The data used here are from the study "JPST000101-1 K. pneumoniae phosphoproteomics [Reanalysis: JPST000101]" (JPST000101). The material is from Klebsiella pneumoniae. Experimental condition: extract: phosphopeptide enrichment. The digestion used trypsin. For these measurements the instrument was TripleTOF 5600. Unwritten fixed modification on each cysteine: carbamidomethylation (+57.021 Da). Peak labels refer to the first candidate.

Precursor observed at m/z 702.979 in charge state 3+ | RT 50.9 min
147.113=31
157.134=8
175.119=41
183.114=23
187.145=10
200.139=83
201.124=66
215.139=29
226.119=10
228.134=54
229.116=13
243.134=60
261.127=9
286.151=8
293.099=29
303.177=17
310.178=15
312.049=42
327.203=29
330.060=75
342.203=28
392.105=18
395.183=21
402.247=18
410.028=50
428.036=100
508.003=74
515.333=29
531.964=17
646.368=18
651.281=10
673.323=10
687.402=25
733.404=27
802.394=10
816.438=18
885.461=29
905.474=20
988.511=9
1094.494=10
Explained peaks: y1 at 175.119, y2 at 303.177, y3 at 402.247, y4 at 515.333, y5 at 646.368, y6 at 733.404, b2 at 228.134, b3 at 327.203, y2-NH3 at 286.151, y7-H3PO4 at 816.438, b3-NH3 at 310.178, a2 at 200.139, CCA internal at 392.105
Call: NIVLCCAAGM[Oxidation]ST[Phospho]SMLVQR
How sure: likely, 75%
Next best: NIVLCCAAGM[Oxidation]S[Phospho]TSMLVQR (long shot, 20%)
Observed mass: 2105.915 Da